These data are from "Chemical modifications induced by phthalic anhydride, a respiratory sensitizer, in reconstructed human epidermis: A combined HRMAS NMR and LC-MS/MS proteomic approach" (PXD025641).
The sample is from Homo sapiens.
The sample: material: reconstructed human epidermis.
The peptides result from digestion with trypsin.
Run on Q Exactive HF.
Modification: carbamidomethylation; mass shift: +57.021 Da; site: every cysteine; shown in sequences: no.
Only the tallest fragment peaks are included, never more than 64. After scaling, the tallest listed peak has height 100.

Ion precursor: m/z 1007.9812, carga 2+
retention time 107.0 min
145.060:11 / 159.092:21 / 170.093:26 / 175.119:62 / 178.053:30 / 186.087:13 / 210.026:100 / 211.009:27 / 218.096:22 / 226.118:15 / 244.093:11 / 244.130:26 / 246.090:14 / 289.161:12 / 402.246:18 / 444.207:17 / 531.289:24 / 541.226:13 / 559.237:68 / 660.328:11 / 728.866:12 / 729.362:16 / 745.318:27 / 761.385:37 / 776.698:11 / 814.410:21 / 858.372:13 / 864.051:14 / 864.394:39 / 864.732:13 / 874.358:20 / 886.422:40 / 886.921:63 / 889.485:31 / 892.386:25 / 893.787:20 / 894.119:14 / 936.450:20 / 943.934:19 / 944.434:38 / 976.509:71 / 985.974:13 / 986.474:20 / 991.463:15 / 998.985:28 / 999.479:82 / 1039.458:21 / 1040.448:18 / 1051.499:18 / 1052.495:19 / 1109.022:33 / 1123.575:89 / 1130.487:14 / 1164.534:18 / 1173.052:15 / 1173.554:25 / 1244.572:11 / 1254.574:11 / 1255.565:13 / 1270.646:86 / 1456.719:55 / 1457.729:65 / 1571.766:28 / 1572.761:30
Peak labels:
m/z 1123.575: y(9)
m/z 1270.646: y(10)
m/z 999.479: prec-NH3++
m/z 976.509: y(8)
m/z 559.237: b(5)
m/z 1457.729: y(11) 13C
m/z 886.921: y(14)++ 13C
m/z 175.119: y(1)
m/z 1456.719: y(11)
m/z 886.422: y(14)++
m/z 864.394: a(7)
m/z 944.434: y(15)++ 13C
m/z 761.385: y(6)
m/z 889.485: y(7)
m/z 1572.761: y(12) 13C
m/z 998.985: prec-H2O++
m/z 1571.766: y(12)
m/z 745.318: b(6)
m/z 244.130: b(2)
m/z 892.386: b(7)
m/z 531.289: y(4)
m/z 1039.458: b(8)
m/z 159.092: imm(W)
m/z 943.934: y(15)++
m/z 402.246: y(3)
m/z 444.207: b(4)
m/z 729.362: y(11)++ 13C
m/z 226.118: b(2)-H2O
m/z 541.226: b(5)-H2O
m/z 728.866: y(11)++
m/z 289.161: y(2)
m/z 660.328: y(5)
m/z 1254.574: b(10)
Proposed peptides:
1. KDAEDWFFSKTEELNR - 99%
Theoretical neutral mass: 2013.9432 Da | Precursor error: +2.3 ppm | Matched intensity: 65% | Bonds covered: 14 of 15 | From protein: Keratin, type I cytoskeletal 17 (KRT17, Q04695) | Taxon: Homo sapiens | Residues whose order the peaks leave open: A3-E4